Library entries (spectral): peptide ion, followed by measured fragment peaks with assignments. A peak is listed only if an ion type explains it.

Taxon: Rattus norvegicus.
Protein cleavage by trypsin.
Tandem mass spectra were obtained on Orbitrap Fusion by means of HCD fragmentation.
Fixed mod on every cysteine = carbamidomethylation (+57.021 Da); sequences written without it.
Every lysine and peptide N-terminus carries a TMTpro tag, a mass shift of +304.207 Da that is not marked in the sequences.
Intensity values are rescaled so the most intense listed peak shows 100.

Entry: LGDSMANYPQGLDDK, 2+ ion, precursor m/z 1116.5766
136.076	3 "imm. Y"
186.087	2 "int AN"
198.124	2 "int PQ-CO"
226.119	10 "int PQ"
283.140	7 "int PQG"
305.214	49 "whole tag"
390.303	33 "a1"
396.224	4 "int PQGL"
418.298	59 "b1"
451.319	94 "y1"
475.320	16 "b2"
511.251	11 "int PQGLD"
548.336	2 "y2-H2O"
566.347	57 "y2"
590.347	100 "b3"
626.278	13 "int PQGLDD"
649.384	5 "a4"
659.368	8 "b4-H2O"
677.378	48 "b4"
681.373	26 "y3"
780.424	17 "a5"
790.409	10 "b5-H2O"
794.458	10 "y4"
808.419	37 "b5"
851.480	29 "y5"
861.447	2 "b6-H2O"
879.456	29 "b6"
961.525	2 "y6-H2O"
962.513	6 "y6-NH3"
965.504	10 "a7"
975.489	5 "b7-H2O"
979.535	2 "y6"
993.499	70 "b7"
1058.579	8 "y7-H2O"
1076.590	60 "y7"
1128.567	17 "a8"
1138.551	3 "b8-H2O"
1156.562	25 "b8"
1239.653	9 "y8"
1353.692	3 "y9"
1424.728	2 "y10"
Conf.: 99%

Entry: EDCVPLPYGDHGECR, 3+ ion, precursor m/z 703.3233
136.076	6 "imm. Y"
158.092	3 "y1-NH3"
175.119	9 "y1"
183.149	22 "int PL-CO"
195.088	3 "int HG"
211.144	4 "int PL"
233.128	23 "int PY-CO"
253.093	2 "int DH"
261.124	6 "int PY"
305.214	6 "whole tag"
306.119	2 "int HGE-H2O"
310.114	3 "int GDH"
318.123	4 "y2-NH3"
318.145	3 "int PYG"
324.130	2 "int HGE"
329.640	9 "y5^2"
335.149	29 "y2"
336.119	1 "int YGD"
387.153	2 "y6^2"
406.262	3 "a1"
406.659	3 "y7-H2O^2"
415.664	4 "y7^2"
433.172	7 "int PYGD"
434.257	23 "b1"
464.192	2 "y3"
473.177	2 "int YGDH"
484.161	2 "int HGEC"
488.191	2 "y8-H2O^2"
497.196	9 "y8^2"
504.187	2 "y4-NH3"
521.214	20 "y4"
531.273	2 "b2-H2O"
536.716	2 "y9-H2O^2"
545.722	15 "y9^2"
549.284	49 "b2"
570.231	4 "int PYGDH"
627.253	2 "int PYGDHG"
641.246	4 "y5-NH3"
658.272	83 "y5"
681.320	27 "a3"
709.314	100 "b3"
773.298	3 "y6"
780.388	30 "a4"
790.372	2 "b4-H2O"
808.383	69 "b4"
812.310	2 "y7-H2O"
830.321	19 "y7"
905.434	3 "b5"
990.524	2 "a6"
993.385	12 "y8"
1018.521	5 "b6"
1072.425	5 "y9-H2O"
1090.437	38 "y9"
1203.522	3 "y10"
1300.573	8 "y11"
Conf.: 99%

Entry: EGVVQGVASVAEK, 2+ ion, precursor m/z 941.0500
186.087	2 "int QG"
228.134	5 "int VQ"
240.134	4 "int VAS-H2O"
258.145	3 "int VAS"
285.155	5 "int VQG"
305.214	22 "whole tag"
356.193	1 "int QGVA"
384.224	2 "int GVVQ"
406.262	14 "a1"
434.257	53 "b1"
451.320	60 "y1"
463.283	1 "a2"
491.278	62 "b2"
562.352	66 "a3"
572.336	2 "b3-H2O"
580.362	29 "y2"
590.346	100 "b3"
633.389	2 "y3-H2O"
651.399	51 "y3"
661.420	10 "a4"
671.403	2 "b4-H2O"
689.415	58 "b4"
750.468	14 "y4"
789.479	4 "a5"
817.474	34 "b5"
837.500	23 "y5"
874.495	33 "b6"
890.526	2 "y6-H2O"
908.537	21 "y6"
945.568	12 "a7"
956.536	2 "b7-NH3"
973.563	30 "b7"
1007.604	4 "y7"
1026.589	1 "b8-H2O"
1044.600	20 "b8"
1064.627	14 "y8"
1103.637	2 "a9"
1113.621	12 "b9-H2O"
1131.632	11 "b9"
1174.675	3 "y9-H2O"
1175.659	6 "y9-NH3"
1192.685	4 "y9"
1202.708	2 "a10"
1212.689	9 "b10-H2O"
1230.701	3 "b10"
1291.754	4 "y10"
1301.736	5 "b11"
1430.776	3 "b12"
1447.844	3 "y12"
Conf.: 99%